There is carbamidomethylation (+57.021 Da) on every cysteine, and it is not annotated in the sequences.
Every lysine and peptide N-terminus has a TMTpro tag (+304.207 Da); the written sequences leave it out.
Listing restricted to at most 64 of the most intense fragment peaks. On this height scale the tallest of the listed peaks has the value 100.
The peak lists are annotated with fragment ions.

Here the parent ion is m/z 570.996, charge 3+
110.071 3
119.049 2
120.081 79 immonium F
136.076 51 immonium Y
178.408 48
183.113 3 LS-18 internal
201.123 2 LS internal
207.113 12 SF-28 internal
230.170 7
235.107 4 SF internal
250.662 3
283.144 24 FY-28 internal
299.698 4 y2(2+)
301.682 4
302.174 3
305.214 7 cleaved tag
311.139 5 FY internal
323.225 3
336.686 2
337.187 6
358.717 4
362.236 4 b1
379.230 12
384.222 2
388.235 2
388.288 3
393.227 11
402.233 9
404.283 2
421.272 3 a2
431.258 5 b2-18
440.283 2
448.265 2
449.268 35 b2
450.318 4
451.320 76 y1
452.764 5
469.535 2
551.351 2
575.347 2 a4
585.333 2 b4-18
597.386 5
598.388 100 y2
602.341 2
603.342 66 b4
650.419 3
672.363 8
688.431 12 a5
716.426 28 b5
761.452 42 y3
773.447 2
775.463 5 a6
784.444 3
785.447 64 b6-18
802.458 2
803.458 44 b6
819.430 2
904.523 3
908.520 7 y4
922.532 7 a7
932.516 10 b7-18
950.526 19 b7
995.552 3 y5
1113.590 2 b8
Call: GSPGLSFYFK
Posterior probability: 99%
Molecular formula: C70[13C]14H125N13[15N]4O20; Monoisotopic mass: 1709.9638 Da; Explained intensity: 81%; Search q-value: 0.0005; Species: Homo sapiens; Residues the ladder does not order: P3-G4

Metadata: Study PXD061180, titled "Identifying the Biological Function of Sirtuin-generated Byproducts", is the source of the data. The sample under study is from Homo sapiens. Conditions of this sample: strain: HCT116; material: cell lysate; extract: soluble fraction after 48-58 °C heat gradient; multiplexed treatments: water control, O-acetyl-ADP-ribose, ADP-ribose, nicotinamide, NAD, AMP (1 mM each). The digestion used trypsin. The mass spectrometer used was Orbitrap Fusion Lumos, with HCD as the fragmentation method.